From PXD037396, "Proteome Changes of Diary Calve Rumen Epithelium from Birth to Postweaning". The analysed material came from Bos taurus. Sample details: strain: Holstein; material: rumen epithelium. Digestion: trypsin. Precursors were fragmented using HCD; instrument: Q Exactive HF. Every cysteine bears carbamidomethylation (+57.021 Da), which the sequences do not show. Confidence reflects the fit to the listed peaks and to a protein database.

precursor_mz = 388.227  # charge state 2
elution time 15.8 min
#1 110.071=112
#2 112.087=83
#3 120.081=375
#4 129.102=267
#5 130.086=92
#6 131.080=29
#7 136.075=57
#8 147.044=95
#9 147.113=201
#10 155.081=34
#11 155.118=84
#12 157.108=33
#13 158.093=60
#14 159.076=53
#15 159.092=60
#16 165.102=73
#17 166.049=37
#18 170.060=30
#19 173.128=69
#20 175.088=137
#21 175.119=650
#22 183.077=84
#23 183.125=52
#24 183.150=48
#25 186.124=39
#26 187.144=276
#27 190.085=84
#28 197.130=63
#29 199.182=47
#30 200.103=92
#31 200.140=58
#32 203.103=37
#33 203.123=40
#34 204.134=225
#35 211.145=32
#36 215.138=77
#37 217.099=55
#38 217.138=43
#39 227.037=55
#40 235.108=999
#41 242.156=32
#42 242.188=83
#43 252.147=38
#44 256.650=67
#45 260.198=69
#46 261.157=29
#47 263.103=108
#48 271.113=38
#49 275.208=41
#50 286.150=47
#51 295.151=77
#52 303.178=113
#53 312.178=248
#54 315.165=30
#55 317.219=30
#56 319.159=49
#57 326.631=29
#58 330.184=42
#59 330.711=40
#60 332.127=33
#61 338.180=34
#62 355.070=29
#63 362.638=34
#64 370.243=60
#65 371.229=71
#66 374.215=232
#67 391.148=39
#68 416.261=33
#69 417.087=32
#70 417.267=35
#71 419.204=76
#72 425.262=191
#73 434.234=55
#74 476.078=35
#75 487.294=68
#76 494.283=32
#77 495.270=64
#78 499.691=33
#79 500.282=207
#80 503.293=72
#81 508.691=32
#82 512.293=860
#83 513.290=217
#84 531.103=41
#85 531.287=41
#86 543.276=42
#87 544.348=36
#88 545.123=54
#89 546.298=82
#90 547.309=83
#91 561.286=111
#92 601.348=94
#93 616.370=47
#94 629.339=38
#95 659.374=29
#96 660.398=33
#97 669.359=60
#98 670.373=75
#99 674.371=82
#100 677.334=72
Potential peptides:
  KGGSWIK (confidence 80%)
Observed mass: 774.439 Da
Identified fragments: {"129.102": "y(1)-H2O", "147.113": "y(1)", "601.348": "a(6)", "130.086": "y(1)-NH3", "242.188": "y(2)-H2O", "260.198": "y(2)", "159.092": "imm(W)", "330.184": "b(4)", "186.124": "b(2)", "629.339": "b(6)"}